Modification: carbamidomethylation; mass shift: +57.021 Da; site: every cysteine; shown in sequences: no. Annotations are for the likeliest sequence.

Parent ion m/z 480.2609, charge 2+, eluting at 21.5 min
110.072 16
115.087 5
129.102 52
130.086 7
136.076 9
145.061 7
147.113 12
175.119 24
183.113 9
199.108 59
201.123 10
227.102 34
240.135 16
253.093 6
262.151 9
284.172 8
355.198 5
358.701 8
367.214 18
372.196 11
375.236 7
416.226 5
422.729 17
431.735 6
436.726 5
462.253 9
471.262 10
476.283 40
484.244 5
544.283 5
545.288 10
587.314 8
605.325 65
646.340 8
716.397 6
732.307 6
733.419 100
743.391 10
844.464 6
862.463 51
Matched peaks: {"y6+": 733.419, "y5+": 605.325, "a2+": 199.108, "y7+": 862.463, "y4+": 476.283, "b2+": 227.102, "y1+": 175.119, "y6++": 367.214, "y7-H2O++": 422.729, "internal IS": 201.123, "internal IS-H2O": 183.113, "y2+": 262.151, "y6-NH3++": 358.701, "y5-H2O+": 587.314, "y3+": 375.236, "y6-NH3+": 716.397, "y7++": 431.735, "b4+": 484.244, "b3+": 355.198}
Rank 1: PEKETISR (0.99)
Formula: C40H70N12O15
Monoisotopic mass: 958.5084 Da
Precursor mass error: -1.2 ppm
Bonds covered: 7 of 7
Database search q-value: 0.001
Neutral mass: 958.507 Da
Peptide ends: one end was not made by the enzyme
Order taken from the database: none

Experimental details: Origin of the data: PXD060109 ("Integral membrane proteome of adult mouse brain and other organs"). Species: Mus musculus. Recorded for this sample: genotype: wild type; material: kidney; extract: integral membrane fraction (carbonate-extracted); time: adult. Proteins were subjected to digestion with trypsin.